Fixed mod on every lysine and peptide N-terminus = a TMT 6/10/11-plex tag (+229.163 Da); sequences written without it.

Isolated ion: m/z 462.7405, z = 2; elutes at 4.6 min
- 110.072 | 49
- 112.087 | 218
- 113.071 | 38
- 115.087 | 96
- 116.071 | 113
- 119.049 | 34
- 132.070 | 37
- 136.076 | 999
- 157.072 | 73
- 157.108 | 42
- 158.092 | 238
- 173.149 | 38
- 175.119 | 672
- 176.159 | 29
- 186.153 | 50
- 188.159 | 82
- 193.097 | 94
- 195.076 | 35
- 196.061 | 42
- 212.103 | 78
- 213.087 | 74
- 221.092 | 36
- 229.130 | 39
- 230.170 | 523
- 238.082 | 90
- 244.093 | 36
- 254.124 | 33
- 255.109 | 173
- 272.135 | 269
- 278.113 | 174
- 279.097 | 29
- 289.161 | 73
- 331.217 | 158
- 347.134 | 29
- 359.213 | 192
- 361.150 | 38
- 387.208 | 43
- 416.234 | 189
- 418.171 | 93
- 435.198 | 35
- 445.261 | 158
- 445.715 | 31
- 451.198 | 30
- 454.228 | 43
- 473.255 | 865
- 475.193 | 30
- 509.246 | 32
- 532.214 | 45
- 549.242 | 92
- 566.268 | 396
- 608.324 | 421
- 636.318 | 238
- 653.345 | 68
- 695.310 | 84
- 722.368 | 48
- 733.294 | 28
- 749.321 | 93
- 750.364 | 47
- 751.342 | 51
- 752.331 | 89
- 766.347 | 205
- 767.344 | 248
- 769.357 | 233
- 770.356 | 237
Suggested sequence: EGYGGGR
Probability correct: 70%
Close rivals: EGGYGGR (prob. 10%); other (prob. 20%)
Peak identities, assuming the first: 112.087 -> R-NH3 immonium, 136.076 -> Y immonium, 157.108 -> y1-H2O, 158.092 -> y1-NH3, 175.119 -> y1, 230.170 -> cleaved tag, 272.135 -> y3-NH3, 278.113 -> internal GYG, 289.161 -> y3, 331.217 -> a1, 359.213 -> b1, 416.234 -> b2, 454.228 -> prec-NH3++, 509.246 -> y5, 549.242 -> y6-NH3, 566.268 -> y6, 608.324 -> a4, 636.318 -> b4, 722.368 -> a6, 750.364 -> b6

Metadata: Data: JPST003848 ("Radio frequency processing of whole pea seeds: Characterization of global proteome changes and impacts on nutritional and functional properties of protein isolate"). The biological material was derived from Lathyrus oleraceus subsp. oleraceus. Sample conditions: material: seed protein isolate. The proteins underwent trypsin digestion. These are HCD spectra acquired on Q Exactive.